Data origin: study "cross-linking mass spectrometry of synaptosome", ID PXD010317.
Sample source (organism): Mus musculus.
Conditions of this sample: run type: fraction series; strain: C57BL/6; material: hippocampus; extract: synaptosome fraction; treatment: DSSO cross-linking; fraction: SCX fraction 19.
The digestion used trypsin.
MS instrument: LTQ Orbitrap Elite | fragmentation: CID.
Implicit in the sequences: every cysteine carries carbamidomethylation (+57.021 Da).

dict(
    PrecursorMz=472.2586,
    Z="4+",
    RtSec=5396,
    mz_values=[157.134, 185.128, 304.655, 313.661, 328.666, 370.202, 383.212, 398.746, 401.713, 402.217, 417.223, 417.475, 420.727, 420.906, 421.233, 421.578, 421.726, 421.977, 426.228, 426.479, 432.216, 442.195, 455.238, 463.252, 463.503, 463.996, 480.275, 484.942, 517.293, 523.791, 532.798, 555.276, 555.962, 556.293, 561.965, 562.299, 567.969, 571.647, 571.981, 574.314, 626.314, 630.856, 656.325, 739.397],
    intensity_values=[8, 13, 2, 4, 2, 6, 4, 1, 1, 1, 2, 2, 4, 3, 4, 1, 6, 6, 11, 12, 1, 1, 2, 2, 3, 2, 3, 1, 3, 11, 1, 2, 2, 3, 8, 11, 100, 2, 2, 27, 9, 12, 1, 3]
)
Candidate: ALPDTQITSYAATLHRK, probability 90%
Modifications: none; Molecular formula: C83H136N24O26; Precursor mass error: -0.2 ppm; Explained intensity: 72%; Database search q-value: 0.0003; Protein: Hyccin 2 (Hycc2, Q8C729); Organism: Mus musculus
Assigned peaks: 157.13 -> a2; 185.13 -> b2; 383.21 -> y10^3+; 398.75 -> y7^2+; 420.91 -> y11^3+; 426.23 -> y15^4+; 426.48 -> y15^4+ isotope; 442.20 -> int PDTQ; 480.28 -> y8^2+; 523.79 -> y9^2+; 555.28 -> int PDTQI; 567.97 -> y15^3+; 574.31 -> y10^2+; 626.31 -> b6; 630.86 -> y11^2+; 656.33 -> int PDTQIT; 739.40 -> b7